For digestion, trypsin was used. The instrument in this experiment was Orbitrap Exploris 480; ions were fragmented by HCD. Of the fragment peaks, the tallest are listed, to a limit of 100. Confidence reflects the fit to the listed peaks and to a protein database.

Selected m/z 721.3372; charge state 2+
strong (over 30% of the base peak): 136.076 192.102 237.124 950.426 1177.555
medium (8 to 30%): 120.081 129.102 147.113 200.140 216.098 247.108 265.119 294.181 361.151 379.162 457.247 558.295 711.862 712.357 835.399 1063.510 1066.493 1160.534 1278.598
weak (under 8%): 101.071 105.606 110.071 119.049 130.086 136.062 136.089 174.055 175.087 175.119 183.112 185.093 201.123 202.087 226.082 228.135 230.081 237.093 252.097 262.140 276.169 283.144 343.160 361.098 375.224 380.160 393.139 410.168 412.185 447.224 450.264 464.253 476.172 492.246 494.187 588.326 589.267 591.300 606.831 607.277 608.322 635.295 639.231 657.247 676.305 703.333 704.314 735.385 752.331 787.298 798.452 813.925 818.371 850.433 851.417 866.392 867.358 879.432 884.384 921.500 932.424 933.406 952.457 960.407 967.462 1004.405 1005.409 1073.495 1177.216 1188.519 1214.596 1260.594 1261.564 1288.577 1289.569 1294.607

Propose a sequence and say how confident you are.
YTNIDNYTYFK
P(correct): 99%

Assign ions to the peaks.
147.11 y1, 294.18 y2, 457.25 y3, 558.30 y4, 835.40 y6, 950.43 y7, 1063.51 y8, 1177.56 y9, 1278.60 y10, 265.12 b2, 379.16 b3, 492.25 b4, 607.28 b5, 884.38 b7, 129.10 y1-H2O, 130.09 y1-NH3, 276.17 y2-H2O, 818.37 y6-NH3, 932.42 y7-H2O, 933.41 y7-NH3, 1160.53 y9-NH3, 1260.59 y10-H2O, 247.11 b2-H2O, 361.15 b3-H2O, 589.27 b5-H2O, 867.36 b7-NH3, 237.12 a2, 464.25 a4, 200.14 int(NI-CO), 216.10 int(TN), 228.14 int(NI), 343.16 int(NID), 393.14 int(DNY), 412.19 int(TYF), 494.19 int(DNYT), 120.08 immonium F, 136.08 immonium Y

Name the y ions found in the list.
y1, y2, y3, y4, y6, y7, y8, y9 and y10.

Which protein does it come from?
Porin (Celly_0661, F0RB94, Cellulophaga lytica), residues 473 to 483.

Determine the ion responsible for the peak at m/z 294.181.
For m/z 294.181, the assignment is y2: the last 2 residues (FK), charge 1+.